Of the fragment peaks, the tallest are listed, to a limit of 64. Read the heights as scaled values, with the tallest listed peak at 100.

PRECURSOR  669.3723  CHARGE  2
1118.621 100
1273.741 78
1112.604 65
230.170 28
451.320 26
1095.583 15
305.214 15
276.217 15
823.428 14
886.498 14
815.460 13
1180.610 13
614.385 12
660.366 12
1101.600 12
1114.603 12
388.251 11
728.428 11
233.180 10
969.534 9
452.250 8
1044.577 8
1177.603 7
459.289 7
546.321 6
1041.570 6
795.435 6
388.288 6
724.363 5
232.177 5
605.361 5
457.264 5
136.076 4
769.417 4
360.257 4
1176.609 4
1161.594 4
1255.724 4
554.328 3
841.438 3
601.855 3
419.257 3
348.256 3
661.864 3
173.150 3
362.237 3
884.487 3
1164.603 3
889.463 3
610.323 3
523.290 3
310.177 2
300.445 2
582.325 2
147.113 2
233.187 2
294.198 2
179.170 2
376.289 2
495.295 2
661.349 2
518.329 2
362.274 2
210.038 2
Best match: [+304.2071]-M[+15.9949]ASGRRAP[+15.9949]R (prob. 35%); else none of these (prob. 65%)
Assigned peaks: [(305.214, "cleaved tag"), (452.250, "b1+"), (459.289, "b2-CH4SO+"), (495.295, "a2+"), (523.290, "b2+"), (546.321, "b3-CH4SO+"), (582.325, "b8++"), (610.323, "b3+"), (660.366, "precursor-H2O++"), (728.428, "y6+"), (815.460, "y7+"), (886.498, "y8+")]

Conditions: Source species: Homo sapiens. Cleavage enzyme: trypsin. MS/MS acquired on Q Exactive HF-X. Multiply charged fragments may be listed at their singly charged m/z, since the data were charge-deconvoluted.